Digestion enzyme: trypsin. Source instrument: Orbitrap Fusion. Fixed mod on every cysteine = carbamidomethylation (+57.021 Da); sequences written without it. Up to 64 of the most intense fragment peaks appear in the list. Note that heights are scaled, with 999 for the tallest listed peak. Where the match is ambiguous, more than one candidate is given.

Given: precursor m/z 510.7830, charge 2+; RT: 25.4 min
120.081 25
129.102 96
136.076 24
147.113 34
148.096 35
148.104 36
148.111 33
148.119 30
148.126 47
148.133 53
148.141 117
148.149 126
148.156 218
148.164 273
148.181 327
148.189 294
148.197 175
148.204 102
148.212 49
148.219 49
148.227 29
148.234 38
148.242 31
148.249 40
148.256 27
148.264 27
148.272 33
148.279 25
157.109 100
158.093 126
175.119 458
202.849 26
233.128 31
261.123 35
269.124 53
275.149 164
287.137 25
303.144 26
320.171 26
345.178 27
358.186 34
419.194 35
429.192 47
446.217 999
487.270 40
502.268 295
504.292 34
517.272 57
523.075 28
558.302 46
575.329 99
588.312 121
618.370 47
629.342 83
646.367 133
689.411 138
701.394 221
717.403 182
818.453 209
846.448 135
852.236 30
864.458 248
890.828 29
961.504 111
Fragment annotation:
  136.08 immonium Y
  157.11 y1-H2O
  158.09 y1-NH3
  175.12 y1
  287.14 y2-NH3
  303.14 b2-NH3
  320.17 b2
  487.27 b4-NH3
  502.27 precursor-NH3^2+
  504.29 b4
  517.27 y5
  558.30 b5-NH3
  575.33 b5
  588.31 y6
  618.37 a6
  629.34 b6-NH3
  646.37 b6
  689.41 a7
  701.39 y7
  717.40 b7
  818.45 a8
  846.45 b8
  864.46 y8
Candidates:
* RYLAAAAER	99%
Modifications: none
Molecular formula: C44H73N15O13
Error: +0.2 ppm
Intensity explained: 42%
Bond coverage: 8 of 8
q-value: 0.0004
Neutral mass: 1019.551 Da
Order taken from the database: none